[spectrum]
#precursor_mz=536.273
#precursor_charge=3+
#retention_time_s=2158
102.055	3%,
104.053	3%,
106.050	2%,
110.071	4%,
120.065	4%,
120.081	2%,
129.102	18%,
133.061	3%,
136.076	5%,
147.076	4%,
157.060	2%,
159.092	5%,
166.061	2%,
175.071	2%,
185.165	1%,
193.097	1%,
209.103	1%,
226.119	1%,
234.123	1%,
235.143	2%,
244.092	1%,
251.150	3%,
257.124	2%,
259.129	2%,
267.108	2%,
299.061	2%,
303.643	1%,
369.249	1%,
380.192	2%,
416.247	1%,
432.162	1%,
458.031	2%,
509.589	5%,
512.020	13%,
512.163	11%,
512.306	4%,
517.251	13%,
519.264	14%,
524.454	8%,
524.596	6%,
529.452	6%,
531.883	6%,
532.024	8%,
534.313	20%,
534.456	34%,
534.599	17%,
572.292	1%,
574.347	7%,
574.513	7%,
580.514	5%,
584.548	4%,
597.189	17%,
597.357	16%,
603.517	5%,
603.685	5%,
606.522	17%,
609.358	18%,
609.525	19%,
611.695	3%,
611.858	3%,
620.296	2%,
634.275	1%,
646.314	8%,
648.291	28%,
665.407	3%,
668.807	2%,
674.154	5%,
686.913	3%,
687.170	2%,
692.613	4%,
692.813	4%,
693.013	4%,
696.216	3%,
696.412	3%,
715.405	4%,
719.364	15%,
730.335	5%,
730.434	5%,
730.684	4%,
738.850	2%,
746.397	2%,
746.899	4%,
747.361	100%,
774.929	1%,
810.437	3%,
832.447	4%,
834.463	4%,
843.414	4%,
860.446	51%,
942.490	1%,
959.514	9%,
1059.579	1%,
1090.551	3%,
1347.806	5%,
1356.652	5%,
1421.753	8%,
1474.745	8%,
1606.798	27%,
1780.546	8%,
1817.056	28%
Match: IHEHMVITDRIEN (high)
Mods: none | Molecular formula: C68H111N21O22S | Calculated monoisotopic mass: 1605.7933 Da | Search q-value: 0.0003 | From protein: Integral membrane protein 2B (ITM2B, Q3T0P7) | Protein positions: 199-211 | Measured neutral mass: 1605.797 Da
Peak labels: imm. E at 102.055 | imm. M at 104.053 | imm. H at 110.071 | y1 at 133.061 | y2-H2O at 244.092 | b2 at 251.150 | b4++ at 259.129 | b3 at 380.192 | b4 at 517.251 | a5 at 620.296 | y5 at 646.314 | b5 at 648.291 | a6 at 719.364 | y6-NH3 at 730.335 | y12-NH3++ at 738.850 | b6 at 747.361 | a7 at 832.447 | y7-NH3 at 843.414 | b7 at 860.446 | y8-NH3 at 942.490 | y8 at 959.514 | y9 at 1090.551 | y11 at 1356.652 | b12 at 1474.745 | precursor at 1606.798

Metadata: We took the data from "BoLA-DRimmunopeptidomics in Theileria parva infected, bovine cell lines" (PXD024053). Source species: Bos taurus. Sample preparation did not include digestion with a protease.